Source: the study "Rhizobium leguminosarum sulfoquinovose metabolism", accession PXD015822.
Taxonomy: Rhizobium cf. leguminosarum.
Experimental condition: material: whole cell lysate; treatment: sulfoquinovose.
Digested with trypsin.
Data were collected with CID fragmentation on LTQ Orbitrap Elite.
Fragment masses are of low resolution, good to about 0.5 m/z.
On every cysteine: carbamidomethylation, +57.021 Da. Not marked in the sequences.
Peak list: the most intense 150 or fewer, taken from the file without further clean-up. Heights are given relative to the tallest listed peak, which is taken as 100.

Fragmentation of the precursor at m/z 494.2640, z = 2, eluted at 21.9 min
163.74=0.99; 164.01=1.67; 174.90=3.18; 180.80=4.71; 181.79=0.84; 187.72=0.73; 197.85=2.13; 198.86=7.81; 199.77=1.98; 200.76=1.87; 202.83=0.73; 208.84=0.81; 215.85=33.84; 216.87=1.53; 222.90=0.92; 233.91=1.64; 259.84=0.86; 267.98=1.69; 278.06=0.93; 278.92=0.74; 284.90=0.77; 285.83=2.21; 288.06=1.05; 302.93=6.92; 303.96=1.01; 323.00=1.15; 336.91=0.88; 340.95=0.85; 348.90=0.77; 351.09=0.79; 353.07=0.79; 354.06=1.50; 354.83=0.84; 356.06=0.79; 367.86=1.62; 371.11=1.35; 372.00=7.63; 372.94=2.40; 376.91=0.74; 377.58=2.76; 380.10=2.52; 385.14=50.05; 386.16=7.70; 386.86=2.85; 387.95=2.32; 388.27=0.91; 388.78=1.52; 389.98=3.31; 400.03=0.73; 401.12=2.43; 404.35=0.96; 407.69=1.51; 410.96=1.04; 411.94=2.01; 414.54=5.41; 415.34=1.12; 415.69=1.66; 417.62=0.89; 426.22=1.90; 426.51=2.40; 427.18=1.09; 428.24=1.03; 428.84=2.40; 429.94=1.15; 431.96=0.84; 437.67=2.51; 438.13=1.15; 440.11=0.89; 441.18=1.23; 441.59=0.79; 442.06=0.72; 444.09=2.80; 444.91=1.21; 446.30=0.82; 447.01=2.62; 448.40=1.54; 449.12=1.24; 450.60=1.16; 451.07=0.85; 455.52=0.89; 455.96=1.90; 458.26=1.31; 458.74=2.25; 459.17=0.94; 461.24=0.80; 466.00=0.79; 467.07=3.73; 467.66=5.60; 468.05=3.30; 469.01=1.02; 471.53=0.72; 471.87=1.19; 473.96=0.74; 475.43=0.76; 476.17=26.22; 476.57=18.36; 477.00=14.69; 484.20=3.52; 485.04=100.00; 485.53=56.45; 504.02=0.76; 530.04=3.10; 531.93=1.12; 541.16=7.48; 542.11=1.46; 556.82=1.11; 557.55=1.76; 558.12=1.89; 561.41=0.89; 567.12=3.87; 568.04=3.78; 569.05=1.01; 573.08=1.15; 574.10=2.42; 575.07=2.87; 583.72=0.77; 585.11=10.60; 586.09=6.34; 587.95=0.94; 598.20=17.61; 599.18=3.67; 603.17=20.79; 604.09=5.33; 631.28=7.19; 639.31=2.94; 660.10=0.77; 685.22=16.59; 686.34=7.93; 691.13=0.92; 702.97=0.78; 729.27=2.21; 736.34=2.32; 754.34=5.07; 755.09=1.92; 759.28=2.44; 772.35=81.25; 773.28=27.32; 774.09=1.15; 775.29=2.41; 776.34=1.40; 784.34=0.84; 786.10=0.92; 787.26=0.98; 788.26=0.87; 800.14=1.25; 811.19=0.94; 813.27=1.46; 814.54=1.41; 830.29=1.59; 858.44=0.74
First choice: SQSSGGVPLR [firm]
Elemental formula: C40H70N14O15
Intensity explained: 58%
Backbone bonds with an ion: 7 of 9
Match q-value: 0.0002
Assigned peaks: 174.90 is y1; 197.85 is b2-H2O; 198.86 is b2-NH3; 215.85 is b2; 302.93 is b3; 372.00 is b4-H2O; 385.14 is y3; 386.16 is y3 isotope; 389.98 is b4; 447.01 is b5; 484.20 is y4; 485.04 is p-H2O 2+; 541.16 is y5; 542.11 is y5 isotope; 585.11 is b7-H2O; 598.20 is y6; 599.18 is y6 isotope; 603.17 is b7; 604.09 is b7 isotope; 685.22 is y7; 686.34 is y7 isotope; 754.34 is y8-H2O; 772.35 is y8; 773.28 is y8 isotope